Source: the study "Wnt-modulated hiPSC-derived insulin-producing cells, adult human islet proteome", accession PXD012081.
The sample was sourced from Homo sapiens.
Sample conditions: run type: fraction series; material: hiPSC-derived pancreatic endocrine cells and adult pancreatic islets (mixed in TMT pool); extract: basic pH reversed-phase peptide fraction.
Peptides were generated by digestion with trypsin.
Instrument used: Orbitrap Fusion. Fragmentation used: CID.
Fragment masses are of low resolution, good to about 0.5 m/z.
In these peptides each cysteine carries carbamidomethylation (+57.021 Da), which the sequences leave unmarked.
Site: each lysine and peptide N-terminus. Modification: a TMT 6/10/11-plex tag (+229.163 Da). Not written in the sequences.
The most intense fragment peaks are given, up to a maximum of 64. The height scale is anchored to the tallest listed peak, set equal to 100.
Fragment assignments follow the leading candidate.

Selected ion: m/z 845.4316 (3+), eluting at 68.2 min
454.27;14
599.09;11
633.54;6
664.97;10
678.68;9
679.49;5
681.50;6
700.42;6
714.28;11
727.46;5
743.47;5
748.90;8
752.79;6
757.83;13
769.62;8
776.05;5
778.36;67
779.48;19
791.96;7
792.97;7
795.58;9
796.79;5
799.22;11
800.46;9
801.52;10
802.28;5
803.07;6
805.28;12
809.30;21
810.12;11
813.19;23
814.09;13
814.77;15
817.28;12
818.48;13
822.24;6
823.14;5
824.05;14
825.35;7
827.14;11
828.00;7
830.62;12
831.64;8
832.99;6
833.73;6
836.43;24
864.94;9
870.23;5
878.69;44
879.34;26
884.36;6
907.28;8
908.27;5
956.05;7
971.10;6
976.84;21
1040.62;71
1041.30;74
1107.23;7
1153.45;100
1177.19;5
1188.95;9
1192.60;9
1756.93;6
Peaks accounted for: y9++ at 454.27; b9++ at 599.09; b10++ at 678.68; y7 at 681.50; b11++ at 714.28; b12-H2O++ at 748.90; b12++ at 757.83; y8 at 778.36; y8 isotope at 779.48; b13++ at 814.77; y16-H2O++ at 824.05; y16++ at 832.99; b14++ at 878.69; y9 at 907.28; y9 isotope at 908.27; b16++ at 956.05; a8 at 1040.62; b14 at 1756.93
Peptide: GRPGLCTPQCASLEPGPPAPSR
Chance of being right: 0.90
Other candidates: nothing close
Modified residues: only the fixed ones; Elemental formula: C104[13C]4H177N32[15N]O33S2; Monoisotopic mass: 2533.2733 Da; Precursor mass error: -0.1 ppm; Bond coverage: 9 of 21; Protein: Peroxisomal leader peptide-processing protease (TYSND1, Q2T9J0); Species: Homo sapiens